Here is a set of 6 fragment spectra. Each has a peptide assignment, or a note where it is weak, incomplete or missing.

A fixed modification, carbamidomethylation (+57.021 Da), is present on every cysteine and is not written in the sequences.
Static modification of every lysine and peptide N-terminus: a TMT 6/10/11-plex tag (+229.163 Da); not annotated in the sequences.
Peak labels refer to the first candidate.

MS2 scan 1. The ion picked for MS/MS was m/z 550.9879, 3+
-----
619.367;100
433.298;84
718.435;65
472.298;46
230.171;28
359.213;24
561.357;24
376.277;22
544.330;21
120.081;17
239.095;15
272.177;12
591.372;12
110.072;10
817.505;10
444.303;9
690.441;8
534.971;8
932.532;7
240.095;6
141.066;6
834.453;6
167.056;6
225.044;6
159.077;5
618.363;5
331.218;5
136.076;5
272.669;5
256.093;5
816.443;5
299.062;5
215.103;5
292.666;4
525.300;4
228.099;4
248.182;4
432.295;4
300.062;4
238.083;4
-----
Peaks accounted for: F immonium at 120.08; internal GT-H2O at 141.07; internal GT at 159.08; internal VN(deam) at 215.10; cleaved tag at 230.17; y3-NH3++ at 272.67; a1+ at 331.22; b1+ at 359.21; y1+ at 376.28; y2+ at 433.30; a2+ at 444.30; b2+ at 472.30; y3-NH3+ at 544.33; y3+ at 561.36; a3+ at 591.37; b3+ at 619.37; a4+ at 690.44; b4+ at 718.44; y6-H2O+ at 816.44; b5+ at 817.51; y6+ at 834.45; b6+ at 932.53
First choice: EIFVVN(deam)GTQGK
Confidence: 0.99
Bond coverage: 9 of 10
Protein's organism: Mus musculus
Measured neutral mass: 1649.942 Da

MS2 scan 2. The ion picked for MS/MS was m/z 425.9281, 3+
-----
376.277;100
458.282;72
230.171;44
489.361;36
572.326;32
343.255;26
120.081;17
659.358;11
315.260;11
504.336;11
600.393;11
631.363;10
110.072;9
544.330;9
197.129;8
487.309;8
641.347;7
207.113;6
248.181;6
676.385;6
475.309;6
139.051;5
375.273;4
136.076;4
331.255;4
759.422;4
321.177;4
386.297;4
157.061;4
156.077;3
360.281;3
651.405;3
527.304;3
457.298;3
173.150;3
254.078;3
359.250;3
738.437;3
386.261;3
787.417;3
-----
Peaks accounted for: cleaved tag at 230.17; a1+ at 315.26; b1+ at 343.26; y1-NH3+ at 359.25; y1+ at 376.28; b2+ at 458.28; y2+ at 489.36; a3+ at 544.33; b3+ at 572.33; y3-NH3+ at 600.39; a4+ at 631.36; b4-H2O+ at 641.35; b4+ at 659.36; a5+ at 759.42; b5+ at 787.42
First choice: LN(deam)NSQIK
Confidence: 0.80
Other candidates: LNN(deam)SQIK, 0.20
Localization is not certain.
Protein's organism: Mus musculus
Measured neutral mass: 1274.762 Da

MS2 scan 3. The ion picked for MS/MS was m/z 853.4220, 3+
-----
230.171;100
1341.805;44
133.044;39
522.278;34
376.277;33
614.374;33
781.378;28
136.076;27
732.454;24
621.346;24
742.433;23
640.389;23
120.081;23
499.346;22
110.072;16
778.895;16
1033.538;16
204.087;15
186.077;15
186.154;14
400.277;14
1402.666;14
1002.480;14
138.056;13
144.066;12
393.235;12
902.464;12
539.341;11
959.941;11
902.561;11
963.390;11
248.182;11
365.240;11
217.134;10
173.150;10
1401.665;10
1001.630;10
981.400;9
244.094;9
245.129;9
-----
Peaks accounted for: F immonium at 120.08; C(cam) immonium at 133.04; Y immonium at 136.08; cleaved tag at 230.17; a1+ at 365.24; y1+ at 376.28; b1+ at 393.24; b2+ at 522.28; y2+ at 539.34; b3+ at 621.35; y3+ at 640.39; b10++ at 778.90; b4+ at 781.38; b13++ at 959.94; y6+ at 1002.48; b6-NH3+ at 1033.54
First choice: YEVCIRPFFN(deam)SCDTYK
Confidence: 0.99
Bond coverage: 8 of 15
Protein's organism: Mus musculus
Measured neutral mass: 2557.244 Da

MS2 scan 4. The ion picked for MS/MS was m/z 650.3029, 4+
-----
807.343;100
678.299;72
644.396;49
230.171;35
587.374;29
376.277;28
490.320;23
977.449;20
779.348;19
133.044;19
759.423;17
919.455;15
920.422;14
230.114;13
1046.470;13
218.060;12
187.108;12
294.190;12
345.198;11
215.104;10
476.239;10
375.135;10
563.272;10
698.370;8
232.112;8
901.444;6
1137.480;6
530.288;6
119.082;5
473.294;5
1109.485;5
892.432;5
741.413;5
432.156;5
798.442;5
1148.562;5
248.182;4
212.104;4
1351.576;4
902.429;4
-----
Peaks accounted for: C(cam) immonium at 133.04; internal VN(deam)-CO at 187.11; internal PN at 212.10; internal VN(deam) at 215.10; internal GC at 218.06; internal TQ at 230.11; cleaved tag at 230.17; y3++ at 294.19; b1+ at 345.20; internal CVN(deam) at 375.14; y1+ at 376.28; internal GCVN(deam) at 432.16; y2-NH3+ at 473.29; b2+ at 476.24; y2+ at 490.32; b3+ at 563.27; y3+ at 587.37; y4+ at 644.40; b4+ at 678.30; y5-H2O+ at 741.41; y5+ at 759.42; a5+ at 779.35; b5+ at 807.34; a6+ at 892.43; y6-H2O+ at 901.44; y6+ at 919.46; b6+ at 920.42; b7+ at 977.45; a8+ at 1109.49; b8+ at 1137.48; y8+ at 1148.56; b10+ at 1351.58
First choice: DMSDELGCVN(deam)VTQCDGPNK
Confidence: 0.90
Bond coverage: 16 of 18
Protein's organism: Mus musculus
Measured neutral mass: 2597.182 Da

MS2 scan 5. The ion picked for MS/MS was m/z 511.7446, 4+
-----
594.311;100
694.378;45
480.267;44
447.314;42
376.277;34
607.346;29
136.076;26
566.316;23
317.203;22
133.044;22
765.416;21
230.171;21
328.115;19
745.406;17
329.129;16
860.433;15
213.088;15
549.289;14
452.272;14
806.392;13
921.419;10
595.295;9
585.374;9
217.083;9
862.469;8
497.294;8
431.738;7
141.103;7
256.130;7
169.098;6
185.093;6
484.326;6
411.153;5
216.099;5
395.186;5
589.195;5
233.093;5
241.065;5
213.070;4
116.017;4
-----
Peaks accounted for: C(cam) immonium at 133.04; Y immonium at 136.08; internal PA-CO at 141.10; internal PA at 169.10; internal PN(deam)-CO at 185.09; internal PN(deam) at 213.09; internal DT at 217.08; cleaved tag at 230.17; internal PAS at 256.13; b1+ at 317.20; internal PN(deam)D at 328.12; internal CPA at 329.13; y1+ at 376.28; y6++ at 431.74; y2+ at 447.31; a2+ at 452.27; b2+ at 480.27; a3+ at 566.32; internal PN(deam)DTC at 589.20; b3+ at 594.31; y3+ at 607.35; y4+ at 694.38; y5+ at 765.42; b5+ at 806.39; y6+ at 862.47; b6+ at 921.42
First choice: SYNPN(deam)DTCPASCAK
Confidence: 0.80
Other candidates: SYN(deam)PNDTCPASCAK, 0.05
Protein's organism: Mus musculus
Measured neutral mass: 2042.949 Da

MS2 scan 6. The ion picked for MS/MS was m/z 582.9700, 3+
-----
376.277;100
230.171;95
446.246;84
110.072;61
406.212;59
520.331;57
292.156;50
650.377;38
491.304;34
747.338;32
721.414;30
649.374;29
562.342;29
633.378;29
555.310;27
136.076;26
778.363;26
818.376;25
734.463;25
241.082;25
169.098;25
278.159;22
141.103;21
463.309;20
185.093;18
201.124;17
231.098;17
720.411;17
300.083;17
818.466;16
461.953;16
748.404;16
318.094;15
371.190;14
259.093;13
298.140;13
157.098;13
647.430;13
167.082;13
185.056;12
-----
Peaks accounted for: H immonium at 110.07; cleaved tag at 230.17; b3++ at 292.16; y1+ at 376.28; b5++ at 406.21; b2+ at 446.25; y2+ at 491.30; a3+ at 555.31; y3+ at 562.34; y4+ at 633.38; y5+ at 748.40
First choice: SQ(deam)HLN(deam)STDAADK
Confidence: 0.99
Bond coverage: 8 of 11
Protein's organism: Mus musculus
Measured neutral mass: 1745.888 Da

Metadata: Sample source (organism): Mus musculus.